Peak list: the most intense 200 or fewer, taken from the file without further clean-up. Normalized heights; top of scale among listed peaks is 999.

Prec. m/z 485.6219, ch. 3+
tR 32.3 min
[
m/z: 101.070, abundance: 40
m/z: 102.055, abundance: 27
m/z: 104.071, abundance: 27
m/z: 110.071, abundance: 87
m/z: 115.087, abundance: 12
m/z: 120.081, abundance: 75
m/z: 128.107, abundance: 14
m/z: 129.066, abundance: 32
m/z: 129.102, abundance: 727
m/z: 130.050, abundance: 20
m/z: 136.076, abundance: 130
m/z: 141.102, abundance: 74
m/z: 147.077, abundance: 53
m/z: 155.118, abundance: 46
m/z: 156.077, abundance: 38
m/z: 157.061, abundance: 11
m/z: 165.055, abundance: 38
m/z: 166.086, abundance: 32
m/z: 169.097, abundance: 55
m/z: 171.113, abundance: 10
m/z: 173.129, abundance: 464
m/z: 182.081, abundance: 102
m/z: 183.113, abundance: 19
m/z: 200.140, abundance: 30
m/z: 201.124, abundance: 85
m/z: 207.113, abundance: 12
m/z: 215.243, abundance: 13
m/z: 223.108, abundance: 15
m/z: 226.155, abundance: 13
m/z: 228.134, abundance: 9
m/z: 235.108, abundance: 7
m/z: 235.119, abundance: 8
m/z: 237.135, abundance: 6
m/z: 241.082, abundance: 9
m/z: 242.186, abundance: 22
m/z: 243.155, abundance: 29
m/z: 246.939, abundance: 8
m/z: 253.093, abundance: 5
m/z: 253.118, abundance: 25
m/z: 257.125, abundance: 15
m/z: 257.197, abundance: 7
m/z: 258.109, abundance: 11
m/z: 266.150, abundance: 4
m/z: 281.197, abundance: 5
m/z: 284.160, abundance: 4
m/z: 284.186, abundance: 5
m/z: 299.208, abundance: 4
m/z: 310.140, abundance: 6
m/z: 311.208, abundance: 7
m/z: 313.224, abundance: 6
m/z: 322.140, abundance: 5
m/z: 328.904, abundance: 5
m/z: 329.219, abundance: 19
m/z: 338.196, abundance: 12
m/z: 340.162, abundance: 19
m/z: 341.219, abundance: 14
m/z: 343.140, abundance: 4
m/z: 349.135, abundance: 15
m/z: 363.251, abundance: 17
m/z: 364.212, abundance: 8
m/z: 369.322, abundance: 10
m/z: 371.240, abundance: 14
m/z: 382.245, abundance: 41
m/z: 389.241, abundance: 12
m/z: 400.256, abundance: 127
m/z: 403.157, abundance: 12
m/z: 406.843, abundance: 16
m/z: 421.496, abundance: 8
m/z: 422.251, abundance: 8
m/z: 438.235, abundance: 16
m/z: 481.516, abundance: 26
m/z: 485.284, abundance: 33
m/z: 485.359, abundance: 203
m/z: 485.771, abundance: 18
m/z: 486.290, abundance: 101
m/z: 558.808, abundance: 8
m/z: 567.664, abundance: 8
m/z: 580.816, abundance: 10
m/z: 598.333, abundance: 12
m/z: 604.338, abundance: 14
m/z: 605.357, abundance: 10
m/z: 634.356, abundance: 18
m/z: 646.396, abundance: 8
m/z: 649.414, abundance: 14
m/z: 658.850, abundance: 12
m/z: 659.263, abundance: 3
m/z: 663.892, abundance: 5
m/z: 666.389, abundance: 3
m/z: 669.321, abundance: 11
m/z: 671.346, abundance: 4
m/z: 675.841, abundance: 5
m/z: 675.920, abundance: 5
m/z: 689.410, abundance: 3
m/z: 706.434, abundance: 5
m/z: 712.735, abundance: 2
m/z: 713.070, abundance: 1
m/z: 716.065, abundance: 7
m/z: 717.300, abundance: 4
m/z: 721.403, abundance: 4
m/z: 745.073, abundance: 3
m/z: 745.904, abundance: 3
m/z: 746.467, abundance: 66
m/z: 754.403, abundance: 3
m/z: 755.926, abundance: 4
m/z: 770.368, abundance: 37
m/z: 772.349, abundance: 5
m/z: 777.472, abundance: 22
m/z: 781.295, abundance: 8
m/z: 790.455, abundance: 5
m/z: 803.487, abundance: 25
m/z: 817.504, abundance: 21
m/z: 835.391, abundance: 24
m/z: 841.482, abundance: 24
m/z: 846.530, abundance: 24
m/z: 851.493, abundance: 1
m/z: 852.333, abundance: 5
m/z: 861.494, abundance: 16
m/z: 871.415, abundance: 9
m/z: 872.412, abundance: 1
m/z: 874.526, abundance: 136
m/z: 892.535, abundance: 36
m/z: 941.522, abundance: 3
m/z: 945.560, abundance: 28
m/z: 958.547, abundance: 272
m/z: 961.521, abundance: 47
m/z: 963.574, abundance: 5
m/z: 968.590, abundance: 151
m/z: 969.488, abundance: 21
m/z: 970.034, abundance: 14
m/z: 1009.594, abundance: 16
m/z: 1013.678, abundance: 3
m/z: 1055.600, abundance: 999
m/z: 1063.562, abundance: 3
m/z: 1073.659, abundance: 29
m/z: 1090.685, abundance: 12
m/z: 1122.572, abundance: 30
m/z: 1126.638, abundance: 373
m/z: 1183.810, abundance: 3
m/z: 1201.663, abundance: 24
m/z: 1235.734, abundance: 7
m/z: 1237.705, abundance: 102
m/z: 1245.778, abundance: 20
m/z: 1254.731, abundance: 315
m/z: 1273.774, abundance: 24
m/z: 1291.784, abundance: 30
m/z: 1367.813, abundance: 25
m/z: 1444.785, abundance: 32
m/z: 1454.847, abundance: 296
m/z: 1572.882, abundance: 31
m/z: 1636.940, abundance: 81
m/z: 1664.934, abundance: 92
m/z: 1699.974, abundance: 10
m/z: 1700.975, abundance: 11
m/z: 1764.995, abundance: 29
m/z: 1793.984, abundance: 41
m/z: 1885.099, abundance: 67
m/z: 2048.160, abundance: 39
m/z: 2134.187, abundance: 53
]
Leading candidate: SLKAPPARPVKGAY
Reliability: firm
Competing matches: none in contention
Mods: none
Chemical formula: C67H111N19O17
Error: +2.3 ppm
Explained intensity: 53%
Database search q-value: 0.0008
From protein: KH domain-containing, RNA-binding, signal transduction-associated protein 1 (KHDRBS1, Q07666)
Residues: 422-435
Precursor neutral mass: 1453.844 Da
Stretches of unproven order: P9-V10
Identified fragments: 182.081 (y1); 253.118 (y2); 310.140 (y3); 438.235 (y4); 634.356 (y6); 790.455 (y7); 861.494 (y8); 958.547 (y9); 1055.600 (y10); 1126.638 (y11); 1254.731 (y12); 1367.813 (y13); 201.124 (b2); 329.219 (b3); 400.256 (b4); 1273.774 (b13); 235.108 (y2-H2O); 941.522 (y9-NH3); 1237.705 (y12-NH3); 183.113 (b2-H2O); 311.208 (b3-H2O); 382.245 (b4-H2O); 803.487 (b8-H2O); 173.129 (a2); 1245.778 (a13); 1454.847 (parent); 101.070 (internal GA-CO); 129.066 (internal GA); 141.102 (internal AP-CO); 169.097 (internal AP); 200.140 (internal KA); 242.186 (internal LK); 266.150 (internal APP); 313.224 (internal LKA); 422.251 (internal PPAR); 649.414 (internal PARPVK); 136.076 (Y immonium)

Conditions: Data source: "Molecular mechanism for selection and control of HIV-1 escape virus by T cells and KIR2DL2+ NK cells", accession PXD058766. The study covers Homo sapiens and Human immunodeficiency virus 1. The sample: strain: CD4.221-C*12:02; material: B lymphoblastoid cells; treatment: HIV-1 NL4-3 PolV472A infection; genotype: virus Pol V472A mutant; time: 3 days post infection; extract: HLA class I peptides (W6/32 immunoprecipitation); fraction: odd fraction pool. The samples were not digested with a protease. Analysis was carried out on Q Exactive HF.